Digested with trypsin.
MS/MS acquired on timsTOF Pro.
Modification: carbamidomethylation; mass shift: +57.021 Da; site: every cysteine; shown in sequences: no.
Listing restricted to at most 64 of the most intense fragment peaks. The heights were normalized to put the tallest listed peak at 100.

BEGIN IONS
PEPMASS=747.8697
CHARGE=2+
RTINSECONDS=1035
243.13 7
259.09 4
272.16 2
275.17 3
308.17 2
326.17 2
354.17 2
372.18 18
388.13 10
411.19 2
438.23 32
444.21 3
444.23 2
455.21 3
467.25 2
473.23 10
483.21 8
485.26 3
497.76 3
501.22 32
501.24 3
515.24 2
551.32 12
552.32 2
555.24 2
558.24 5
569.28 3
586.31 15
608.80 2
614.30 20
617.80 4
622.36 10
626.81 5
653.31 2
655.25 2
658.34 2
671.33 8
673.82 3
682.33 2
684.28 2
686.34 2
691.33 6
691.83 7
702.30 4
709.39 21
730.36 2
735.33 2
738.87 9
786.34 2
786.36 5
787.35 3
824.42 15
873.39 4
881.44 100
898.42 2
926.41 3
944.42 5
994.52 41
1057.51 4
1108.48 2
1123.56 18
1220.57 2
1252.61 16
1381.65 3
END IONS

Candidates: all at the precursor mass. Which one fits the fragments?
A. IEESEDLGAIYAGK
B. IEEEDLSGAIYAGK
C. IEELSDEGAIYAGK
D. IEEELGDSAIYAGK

Answer D: IEEELGDSAIYAGK.

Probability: 0.99
Peak annotations:
b2+ 243.13
internal EE 259.09
internal SAI 272.16
y3+ 275.17
b3-H2O+ 354.17
b3+ 372.18
internal EEE 388.13
y4+ 438.23
a4+ 473.23
b4-H2O+ 483.21
y10++ 497.76
b4+ 501.22
y5+ 551.32
a5+ 586.31
b5+ 614.30
y12-H2O++ 617.80
y6+ 622.36
y12++ 626.81
b6-H2O+ 653.31
b6+ 671.33
y13-H2O++ 682.33
y13++ 691.33
y13++ 13C 691.83
y7+ 709.39
parent-H2O++ 738.87
b7+ 786.36
y8+ 824.42
b8+ 873.39
y9+ 881.44
b9-H2O+ 926.41
b9+ 944.42
y10+ 994.52
b10+ 1057.51
y11+ 1123.56
b11+ 1220.57
y12+ 1252.61
y13+ 1381.65